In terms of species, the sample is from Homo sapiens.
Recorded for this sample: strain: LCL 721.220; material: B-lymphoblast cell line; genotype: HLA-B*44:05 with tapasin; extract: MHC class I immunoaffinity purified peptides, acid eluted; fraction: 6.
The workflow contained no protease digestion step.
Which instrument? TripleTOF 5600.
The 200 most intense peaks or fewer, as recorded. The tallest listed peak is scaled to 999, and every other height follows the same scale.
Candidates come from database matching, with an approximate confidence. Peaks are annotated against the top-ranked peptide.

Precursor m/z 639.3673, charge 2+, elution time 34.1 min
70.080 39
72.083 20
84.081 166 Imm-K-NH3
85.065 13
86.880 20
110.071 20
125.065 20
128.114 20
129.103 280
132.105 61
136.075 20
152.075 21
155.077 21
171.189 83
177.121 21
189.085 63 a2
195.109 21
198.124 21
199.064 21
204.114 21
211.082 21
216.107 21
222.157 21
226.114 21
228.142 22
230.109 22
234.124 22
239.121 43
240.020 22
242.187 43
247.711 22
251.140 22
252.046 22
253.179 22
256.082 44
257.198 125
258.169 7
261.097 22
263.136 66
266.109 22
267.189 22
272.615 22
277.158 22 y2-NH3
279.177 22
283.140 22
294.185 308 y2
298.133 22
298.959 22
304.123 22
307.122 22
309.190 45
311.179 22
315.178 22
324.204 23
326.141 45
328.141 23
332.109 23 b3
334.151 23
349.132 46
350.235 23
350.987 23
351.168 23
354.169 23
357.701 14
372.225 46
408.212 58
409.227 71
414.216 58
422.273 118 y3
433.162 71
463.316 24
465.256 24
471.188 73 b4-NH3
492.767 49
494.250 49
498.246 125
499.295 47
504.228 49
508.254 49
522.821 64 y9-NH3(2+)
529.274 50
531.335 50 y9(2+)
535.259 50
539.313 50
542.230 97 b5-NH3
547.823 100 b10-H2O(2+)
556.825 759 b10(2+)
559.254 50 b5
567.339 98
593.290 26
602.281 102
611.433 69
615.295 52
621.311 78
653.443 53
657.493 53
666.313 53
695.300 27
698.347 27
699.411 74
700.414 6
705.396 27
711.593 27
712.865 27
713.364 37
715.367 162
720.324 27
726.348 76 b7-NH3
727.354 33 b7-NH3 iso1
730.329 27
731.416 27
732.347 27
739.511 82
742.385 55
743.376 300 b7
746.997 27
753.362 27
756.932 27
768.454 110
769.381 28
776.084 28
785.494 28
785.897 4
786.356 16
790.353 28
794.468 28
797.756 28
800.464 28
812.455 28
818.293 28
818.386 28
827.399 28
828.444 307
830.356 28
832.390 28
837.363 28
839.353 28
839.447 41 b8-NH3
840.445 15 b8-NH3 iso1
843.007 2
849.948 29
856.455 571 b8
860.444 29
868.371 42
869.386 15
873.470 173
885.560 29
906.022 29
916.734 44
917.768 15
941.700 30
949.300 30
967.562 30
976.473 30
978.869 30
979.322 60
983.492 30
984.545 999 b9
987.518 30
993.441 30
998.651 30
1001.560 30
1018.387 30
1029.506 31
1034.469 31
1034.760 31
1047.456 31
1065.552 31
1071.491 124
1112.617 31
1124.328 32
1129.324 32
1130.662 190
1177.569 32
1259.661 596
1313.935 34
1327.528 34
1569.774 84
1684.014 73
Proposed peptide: SEDRAALLKKF
Match probability: 99%
PTMs: none; Precursor error: +4.8 ppm; From protein: SWI/SNF-related matrix-associated actin-dependent regulator of chromatin subfamily A member 2 (SMARCA2, P51531); Species: Homo sapiens; Order not fixed by the main ion series: S1-E2, R4-A5, A6-L7